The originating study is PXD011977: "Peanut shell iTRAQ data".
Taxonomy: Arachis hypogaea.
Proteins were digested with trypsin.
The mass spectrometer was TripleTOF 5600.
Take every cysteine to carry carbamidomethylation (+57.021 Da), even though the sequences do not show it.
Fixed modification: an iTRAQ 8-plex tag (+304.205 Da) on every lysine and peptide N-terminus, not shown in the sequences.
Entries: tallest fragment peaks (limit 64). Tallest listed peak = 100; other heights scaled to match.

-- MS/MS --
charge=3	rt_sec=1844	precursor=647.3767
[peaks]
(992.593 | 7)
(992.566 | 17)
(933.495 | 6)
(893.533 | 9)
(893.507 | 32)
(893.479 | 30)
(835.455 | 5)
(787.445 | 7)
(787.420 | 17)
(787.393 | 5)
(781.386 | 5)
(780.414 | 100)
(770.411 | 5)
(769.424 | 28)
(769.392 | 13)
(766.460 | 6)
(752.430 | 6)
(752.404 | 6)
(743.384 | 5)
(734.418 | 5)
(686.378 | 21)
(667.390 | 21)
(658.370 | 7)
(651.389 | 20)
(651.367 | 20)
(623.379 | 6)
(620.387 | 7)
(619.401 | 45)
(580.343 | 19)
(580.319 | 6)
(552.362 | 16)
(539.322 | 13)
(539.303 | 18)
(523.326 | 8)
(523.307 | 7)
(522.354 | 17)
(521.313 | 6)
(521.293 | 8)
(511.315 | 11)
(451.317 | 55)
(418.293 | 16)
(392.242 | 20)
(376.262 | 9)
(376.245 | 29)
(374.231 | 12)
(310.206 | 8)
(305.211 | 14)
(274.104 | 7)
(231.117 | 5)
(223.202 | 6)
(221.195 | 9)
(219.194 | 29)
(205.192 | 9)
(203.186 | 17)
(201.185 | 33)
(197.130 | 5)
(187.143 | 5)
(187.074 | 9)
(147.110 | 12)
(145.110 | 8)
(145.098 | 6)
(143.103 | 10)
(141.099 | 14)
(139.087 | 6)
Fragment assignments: whole tag (305.211), y(3)^2 (310.206), b(1) (376.245), y(1) (451.317), y(2) (522.354), b(2) (523.326), b(3) (580.343), y(3) (619.401), a(4) (623.379), b(4) (651.367), y(4) (734.418), b(5) (780.414), b(6) (893.507), b(7) (992.566)
Best hit: AFGAELVLTDPAK, secure
Elemental formula: C75[13C]14H146N20[15N]2O25
Monoisotopic mass: 1939.1240 Da
Mass error: -8.1 ppm
Bonds covered: 11 of 12
Neutral mass: 1939.108 Da
Residues the ladder does not order: L8-T9
Probable co-eluting peptide: SFFTISGEVDTK (3+), giving y(2) (552.362), y(3) (667.390), b(3) (686.378), y(4) (766.460), b(4) (787.420)